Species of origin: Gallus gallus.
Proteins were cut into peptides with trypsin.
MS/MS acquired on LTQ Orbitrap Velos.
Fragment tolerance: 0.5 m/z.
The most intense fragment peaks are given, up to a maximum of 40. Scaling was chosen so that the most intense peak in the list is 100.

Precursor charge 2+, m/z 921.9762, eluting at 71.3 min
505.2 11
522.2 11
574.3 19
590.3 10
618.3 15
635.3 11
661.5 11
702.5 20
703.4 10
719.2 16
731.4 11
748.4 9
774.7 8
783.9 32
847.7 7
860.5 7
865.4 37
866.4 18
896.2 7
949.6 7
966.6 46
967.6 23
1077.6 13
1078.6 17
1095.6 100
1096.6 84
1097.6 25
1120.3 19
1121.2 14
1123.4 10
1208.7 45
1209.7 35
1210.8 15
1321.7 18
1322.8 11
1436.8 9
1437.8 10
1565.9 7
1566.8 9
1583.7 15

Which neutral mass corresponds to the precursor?
1841.938 Da = 2 × (m/z − 1.00728).

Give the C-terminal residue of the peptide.
Lysine (K).

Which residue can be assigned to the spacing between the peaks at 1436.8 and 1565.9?
Taking the difference yields 129.1, in agreement with glutamate (E), residue mass 129.0.

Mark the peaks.
574.3 is y5, 702.5 is y6, 865.4 is y7, 966.6 is y8, 1095.6 is y9, 1208.7 is y10, 1321.7 is y11, 661.5 is y11^2+, 1436.8 is y12, 719.2 is y12^2+, 1565.9 is y13, 783.9 is y13^2+, 522.2 is b4, 635.3 is b5, 748.4 is b6, 1583.7 is b13, 847.7 is y7-18, 949.6 is y8-17, 1077.6 is y9-18, 1078.6 is y9-17, 505.2 is b4-17, 618.3 is b5-17, 731.4 is b6-17, 860.5 is b7-17, 1123.4 is b9-18, 1566.8 is b13-17, 703.4 is y6 M+1, 866.4 is y7 M+1, 967.6 is y8 M+1, 1096.6 is y9 M+1, 1209.7 is y10 M+1, 1322.8 is y11 M+1

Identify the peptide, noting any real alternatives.
  NYEDLIETYKSQVLK | 99%

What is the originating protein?
Outer dense fiber protein 2 (ODF2, Q5ZKK5), residues 536 to 550.

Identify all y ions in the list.
y5, y6, y7, y8, y9, y10, y11, y12 and y13.

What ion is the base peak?
m/z 1095.6: y9, the last 9 residues (ETYKSQVLK), charge 1+.